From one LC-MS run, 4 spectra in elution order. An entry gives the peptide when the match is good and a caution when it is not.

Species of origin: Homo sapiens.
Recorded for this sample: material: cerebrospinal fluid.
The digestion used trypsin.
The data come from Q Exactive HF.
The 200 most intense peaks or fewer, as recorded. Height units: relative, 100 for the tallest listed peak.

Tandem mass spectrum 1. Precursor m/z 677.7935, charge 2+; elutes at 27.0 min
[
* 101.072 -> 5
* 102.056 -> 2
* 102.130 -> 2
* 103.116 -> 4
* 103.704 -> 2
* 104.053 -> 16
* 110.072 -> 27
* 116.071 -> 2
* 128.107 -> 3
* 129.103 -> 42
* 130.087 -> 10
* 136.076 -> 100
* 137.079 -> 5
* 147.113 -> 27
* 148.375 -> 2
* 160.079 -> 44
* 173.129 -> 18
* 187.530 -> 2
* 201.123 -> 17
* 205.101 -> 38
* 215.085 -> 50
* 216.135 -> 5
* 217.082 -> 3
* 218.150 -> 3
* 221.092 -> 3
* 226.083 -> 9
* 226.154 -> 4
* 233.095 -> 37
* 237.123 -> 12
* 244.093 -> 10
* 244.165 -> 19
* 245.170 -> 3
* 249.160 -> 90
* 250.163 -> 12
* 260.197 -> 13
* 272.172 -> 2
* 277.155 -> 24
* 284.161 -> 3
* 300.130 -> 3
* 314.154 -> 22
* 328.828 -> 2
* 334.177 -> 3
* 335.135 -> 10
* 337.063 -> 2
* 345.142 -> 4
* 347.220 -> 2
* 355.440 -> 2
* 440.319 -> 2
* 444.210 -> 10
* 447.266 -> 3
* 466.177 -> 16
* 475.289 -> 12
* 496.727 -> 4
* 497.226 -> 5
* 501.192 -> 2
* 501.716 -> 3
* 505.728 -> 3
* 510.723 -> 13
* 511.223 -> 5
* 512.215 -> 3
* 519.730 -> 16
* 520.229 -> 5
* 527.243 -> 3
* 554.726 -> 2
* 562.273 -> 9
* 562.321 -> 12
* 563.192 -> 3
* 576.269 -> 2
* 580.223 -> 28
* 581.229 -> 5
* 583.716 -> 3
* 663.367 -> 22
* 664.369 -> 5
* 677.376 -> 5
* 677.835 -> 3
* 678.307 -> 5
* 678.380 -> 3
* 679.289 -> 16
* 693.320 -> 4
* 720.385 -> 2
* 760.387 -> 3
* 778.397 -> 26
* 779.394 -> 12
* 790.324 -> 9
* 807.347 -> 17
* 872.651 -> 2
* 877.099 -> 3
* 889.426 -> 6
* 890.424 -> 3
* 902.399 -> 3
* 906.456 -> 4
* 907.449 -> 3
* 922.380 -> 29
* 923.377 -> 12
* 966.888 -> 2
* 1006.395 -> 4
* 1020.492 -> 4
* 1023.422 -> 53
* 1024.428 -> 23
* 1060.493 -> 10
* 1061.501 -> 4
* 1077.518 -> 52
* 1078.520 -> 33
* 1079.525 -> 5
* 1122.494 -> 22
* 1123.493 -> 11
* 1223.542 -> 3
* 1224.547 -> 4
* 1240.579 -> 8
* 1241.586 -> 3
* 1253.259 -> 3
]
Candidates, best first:
1) MTVTDQVNC[+119.0041]PK, 0.40
Ions assigned:
101.07	imm(Q)
104.05	imm(M)
129.10	y1-H2O
130.09	y1-NH3
147.11	y1
205.10	a2
215.09	b2-H2O
226.15	y2-H2O
233.10	b2
244.17	y2
245.17	y2 isotope
314.15	b3-H2O
345.14	TDQ internal
444.21	VTDQ internal
466.18	y3
512.22	y8 2+
563.19	y4-NH3
580.22	y4
581.23	y4 isotope
790.32	y6-NH3
807.35	y6
922.38	y7
923.38	y7 isotope
1006.40	y8-NH3
1023.42	y8
1024.43	y8 isotope
1122.49	y9
1123.49	y9 isotope
1223.54	y10
1224.55	y10 isotope

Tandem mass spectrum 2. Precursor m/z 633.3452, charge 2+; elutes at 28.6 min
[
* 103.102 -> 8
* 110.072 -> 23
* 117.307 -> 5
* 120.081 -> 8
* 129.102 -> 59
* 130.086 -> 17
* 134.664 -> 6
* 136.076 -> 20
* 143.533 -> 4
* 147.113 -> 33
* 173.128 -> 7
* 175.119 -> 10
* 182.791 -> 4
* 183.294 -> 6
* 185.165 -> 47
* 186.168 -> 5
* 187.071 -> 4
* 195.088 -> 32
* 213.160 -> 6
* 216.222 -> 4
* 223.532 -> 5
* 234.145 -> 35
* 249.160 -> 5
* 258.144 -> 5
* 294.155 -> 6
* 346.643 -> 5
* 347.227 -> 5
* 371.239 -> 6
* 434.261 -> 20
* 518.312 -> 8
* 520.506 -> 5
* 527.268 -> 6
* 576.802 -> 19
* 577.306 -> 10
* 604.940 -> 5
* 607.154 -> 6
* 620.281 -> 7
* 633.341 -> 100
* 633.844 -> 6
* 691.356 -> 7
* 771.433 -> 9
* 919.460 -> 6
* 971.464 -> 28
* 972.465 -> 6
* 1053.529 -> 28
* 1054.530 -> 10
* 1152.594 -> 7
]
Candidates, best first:
1) LVN(-17.03)GQSHISLSK, 0.60
2) LVNGQ(-17.03)SHISLSK, 0.15
Positional isomers that this scan does not fully resolve.
Ions assigned (top candidate):
110.07	imm(H)
129.10	y1-H2O
130.09	y1-NH3
147.11	y1
185.17	a2
186.17	a2 isotope
213.16	b2
234.15	y2
347.23	y3
434.26	y4
527.27	y10 2+
576.80	y11 2+
577.31	y11 2+ isotope
633.34	parent 2+
633.84	parent 2+ isotope
771.43	y7
919.46	b9
1053.53	y10
1054.53	y10 isotope
1152.59	y11

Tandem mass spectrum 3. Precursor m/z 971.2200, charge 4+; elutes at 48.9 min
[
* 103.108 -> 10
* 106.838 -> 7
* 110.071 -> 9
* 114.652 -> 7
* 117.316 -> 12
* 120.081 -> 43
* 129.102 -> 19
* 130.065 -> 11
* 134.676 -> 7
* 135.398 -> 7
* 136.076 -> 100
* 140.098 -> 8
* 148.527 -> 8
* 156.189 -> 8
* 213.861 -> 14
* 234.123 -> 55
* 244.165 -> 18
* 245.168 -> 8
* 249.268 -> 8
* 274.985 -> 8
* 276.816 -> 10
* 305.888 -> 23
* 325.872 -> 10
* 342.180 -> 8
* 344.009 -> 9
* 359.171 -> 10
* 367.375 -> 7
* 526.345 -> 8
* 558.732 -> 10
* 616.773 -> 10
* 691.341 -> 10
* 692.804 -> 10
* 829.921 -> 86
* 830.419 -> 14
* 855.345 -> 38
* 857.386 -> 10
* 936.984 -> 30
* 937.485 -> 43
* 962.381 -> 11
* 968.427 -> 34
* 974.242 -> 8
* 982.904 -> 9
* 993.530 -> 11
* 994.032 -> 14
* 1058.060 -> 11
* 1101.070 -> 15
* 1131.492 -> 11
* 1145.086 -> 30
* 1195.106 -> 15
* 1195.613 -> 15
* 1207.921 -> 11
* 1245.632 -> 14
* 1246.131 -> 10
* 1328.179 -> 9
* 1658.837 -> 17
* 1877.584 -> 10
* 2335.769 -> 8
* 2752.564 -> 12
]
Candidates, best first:
1) NFPPSQDASGDLYTTSSQLTLP[+15.9949]ATQCLAGKSVTCHVK, 0.25
2) NFPPSQDASGDLYTTSSQLTLPATQCLAGKSVTCH[+15.9949]VK, 0.10
Positional isomers that this scan does not fully resolve.
Ions assigned (top candidate):
110.07	imm(H)
120.08	imm(F)
129.10	y1-H2O
136.08	imm(Y)
234.12	a2
342.18	FPP internal
359.17	b3
829.92	y16 2+
830.42	y16 2+ isotope
857.39	b8
936.98	y18 2+
937.49	y18 2+ isotope
993.53	y19 2+
994.03	y19 2+ isotope
1101.07	y21 2+
1195.11	y23 2+
1195.61	y23 2+ isotope
1245.63	y12
1658.84	y16

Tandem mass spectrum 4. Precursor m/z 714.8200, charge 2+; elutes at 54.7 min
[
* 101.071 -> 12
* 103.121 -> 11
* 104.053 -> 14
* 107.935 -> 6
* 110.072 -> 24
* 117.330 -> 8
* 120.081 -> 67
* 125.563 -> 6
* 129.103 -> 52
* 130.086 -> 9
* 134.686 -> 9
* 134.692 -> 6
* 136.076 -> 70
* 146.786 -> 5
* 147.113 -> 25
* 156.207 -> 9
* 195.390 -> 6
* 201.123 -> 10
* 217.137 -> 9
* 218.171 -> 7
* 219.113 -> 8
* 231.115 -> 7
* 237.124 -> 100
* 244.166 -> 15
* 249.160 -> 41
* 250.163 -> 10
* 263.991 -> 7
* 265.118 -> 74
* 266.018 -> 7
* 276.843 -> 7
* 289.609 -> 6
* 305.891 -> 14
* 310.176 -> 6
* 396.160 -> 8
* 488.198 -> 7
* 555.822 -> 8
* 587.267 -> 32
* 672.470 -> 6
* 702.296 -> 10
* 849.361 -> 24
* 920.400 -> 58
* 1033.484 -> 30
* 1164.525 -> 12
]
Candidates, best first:
1) TYMLAFDVN(-17.03)DEK, 0.70
Ions assigned:
104.05	imm(M)
120.08	imm(F)
129.10	y1-H2O
130.09	y1-NH3
136.08	imm(Y)
147.11	y1
219.11	AF internal
237.12	a2
265.12	b2
396.16	b3
488.20	y4
587.27	y5
702.30	y6
849.36	y7
920.40	y8
1033.48	y9
1164.53	y10